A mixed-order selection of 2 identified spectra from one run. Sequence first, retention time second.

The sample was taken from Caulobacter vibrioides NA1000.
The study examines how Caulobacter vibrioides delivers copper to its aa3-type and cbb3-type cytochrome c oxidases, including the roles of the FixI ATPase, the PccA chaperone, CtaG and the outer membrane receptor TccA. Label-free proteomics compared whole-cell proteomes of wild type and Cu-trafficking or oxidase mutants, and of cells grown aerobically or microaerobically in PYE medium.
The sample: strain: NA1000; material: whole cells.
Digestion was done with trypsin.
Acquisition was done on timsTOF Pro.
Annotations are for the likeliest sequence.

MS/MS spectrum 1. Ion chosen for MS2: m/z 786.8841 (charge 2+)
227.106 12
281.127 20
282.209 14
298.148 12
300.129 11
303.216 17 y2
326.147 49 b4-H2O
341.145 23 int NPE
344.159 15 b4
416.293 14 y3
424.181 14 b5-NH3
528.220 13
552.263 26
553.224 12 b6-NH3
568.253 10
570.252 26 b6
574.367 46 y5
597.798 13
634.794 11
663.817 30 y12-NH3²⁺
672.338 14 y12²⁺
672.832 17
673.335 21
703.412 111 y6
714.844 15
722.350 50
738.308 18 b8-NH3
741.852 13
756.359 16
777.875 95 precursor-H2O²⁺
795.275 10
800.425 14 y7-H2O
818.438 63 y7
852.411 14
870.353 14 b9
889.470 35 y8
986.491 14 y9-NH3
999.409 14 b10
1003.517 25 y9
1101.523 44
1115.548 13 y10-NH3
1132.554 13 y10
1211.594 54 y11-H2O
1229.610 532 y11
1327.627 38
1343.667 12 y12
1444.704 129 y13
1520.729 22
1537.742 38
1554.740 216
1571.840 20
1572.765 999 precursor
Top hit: GATNPENADEGTIRK [0.99]
RT (min): 22.2

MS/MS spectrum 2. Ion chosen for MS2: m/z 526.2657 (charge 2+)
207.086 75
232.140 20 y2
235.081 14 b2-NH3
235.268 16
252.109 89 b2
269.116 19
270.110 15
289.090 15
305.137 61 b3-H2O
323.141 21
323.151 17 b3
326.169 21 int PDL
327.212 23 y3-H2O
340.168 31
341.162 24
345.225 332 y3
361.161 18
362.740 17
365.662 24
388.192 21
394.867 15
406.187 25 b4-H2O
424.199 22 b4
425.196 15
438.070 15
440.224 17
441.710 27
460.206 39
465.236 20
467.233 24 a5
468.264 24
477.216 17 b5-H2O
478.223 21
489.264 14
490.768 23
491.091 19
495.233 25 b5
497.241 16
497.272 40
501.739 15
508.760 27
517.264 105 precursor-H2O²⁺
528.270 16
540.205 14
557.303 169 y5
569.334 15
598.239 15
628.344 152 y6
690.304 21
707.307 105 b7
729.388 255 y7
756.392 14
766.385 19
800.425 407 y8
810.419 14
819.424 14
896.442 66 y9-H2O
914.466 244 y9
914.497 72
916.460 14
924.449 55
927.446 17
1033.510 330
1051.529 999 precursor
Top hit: HNATAPDLGR [0.99]
RT (min): 40.1